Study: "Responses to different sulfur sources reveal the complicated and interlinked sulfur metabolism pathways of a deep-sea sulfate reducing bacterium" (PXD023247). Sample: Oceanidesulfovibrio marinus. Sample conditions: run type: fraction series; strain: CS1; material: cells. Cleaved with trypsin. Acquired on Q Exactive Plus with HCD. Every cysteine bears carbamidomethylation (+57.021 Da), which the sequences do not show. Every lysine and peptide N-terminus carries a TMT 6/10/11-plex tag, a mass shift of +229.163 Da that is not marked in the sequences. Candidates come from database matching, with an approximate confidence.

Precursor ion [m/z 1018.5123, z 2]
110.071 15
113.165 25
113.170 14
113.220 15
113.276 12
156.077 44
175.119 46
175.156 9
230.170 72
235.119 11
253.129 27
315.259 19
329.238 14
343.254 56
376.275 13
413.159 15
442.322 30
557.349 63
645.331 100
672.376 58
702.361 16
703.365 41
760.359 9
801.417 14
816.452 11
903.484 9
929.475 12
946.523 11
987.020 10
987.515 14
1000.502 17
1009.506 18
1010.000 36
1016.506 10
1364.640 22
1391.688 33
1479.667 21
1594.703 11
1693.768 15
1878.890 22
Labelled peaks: y1 175.12, whole tag 230.17, a1 315.26, b1 343.25, b2 442.32, b3 557.35, y5 645.33, b4 672.38, y6 760.36, b5 801.42, b6 929.48, p-H2O++ 1009.51, p-NH3++ 1010.00, b7 1016.51, y11 1364.64, b10 1391.69, y12 1479.67, y13 1594.70, y14 1693.77
Leading candidate: LVDDEQSFLDNLNER
Chance of being right: 0.99
Other possibilities: none
Chemical formula: C84[13C]4H139N22[15N]O32
Theoretical neutral mass: 2035.0061 Da
Precursor mass error: +1.9 ppm
Matched intensity: 64%
Specificity: one end was not made by the enzyme